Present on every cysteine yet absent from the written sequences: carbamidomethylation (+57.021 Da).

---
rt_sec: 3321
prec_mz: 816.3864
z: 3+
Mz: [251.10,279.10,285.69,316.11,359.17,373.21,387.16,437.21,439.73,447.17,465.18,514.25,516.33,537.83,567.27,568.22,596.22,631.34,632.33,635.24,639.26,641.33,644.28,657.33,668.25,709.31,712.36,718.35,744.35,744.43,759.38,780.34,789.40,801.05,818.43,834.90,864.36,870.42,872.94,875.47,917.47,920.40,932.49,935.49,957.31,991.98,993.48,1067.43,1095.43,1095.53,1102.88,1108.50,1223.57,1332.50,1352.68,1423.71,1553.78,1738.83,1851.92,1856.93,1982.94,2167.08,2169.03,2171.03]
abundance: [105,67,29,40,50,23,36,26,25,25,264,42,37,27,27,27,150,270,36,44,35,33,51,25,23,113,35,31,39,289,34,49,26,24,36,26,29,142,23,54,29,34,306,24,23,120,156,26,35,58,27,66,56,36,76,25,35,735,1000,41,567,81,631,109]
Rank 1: DYWMIADEAKEYGMIDEVLR, probability 0.99
Precursor error: +7.7 ppm
Matched intensity: 74%
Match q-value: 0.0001
From protein: ATP-dependent Clp protease proteolytic subunit (clpP, A0A1M6RHV8)
Precursor neutral mass: 2446.137 Da
Stretches of unproven order: D1-Y2, D7-E8, K10-E11, D16-R20
Annotated peaks: 631.34 [y5] | 744.43 [y6 +I] | 875.47 [y7 +M] | 932.49 [y8 +G] | 1095.53 [y9 +Y] | 1352.68 [y11 +KE] | 1423.71 [y12 +A] | 712.36 [y12^2+] | 1738.83 [y15 +ADE] | 1851.92 [y16 +I] | 1982.94 [y17 +M] | 991.98 [y17^2+] | 2169.03 [y18 +W] | 279.10 [b2 +DY] | 465.18 [b3 +W] | 596.22 [b4 +M] | 709.31 [b5 +I] | 780.34 [b6 +A] | 1095.43 [b9 +DEA] | 917.47 [y16-H2O^2+] | 447.17 [b3-H2O] | 251.10 [a2]

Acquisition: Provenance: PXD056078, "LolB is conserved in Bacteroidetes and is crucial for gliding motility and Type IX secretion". Source organism: Flavobacterium johnsoniae. The protease here was trypsin. Which instrument? timsTOF Pro.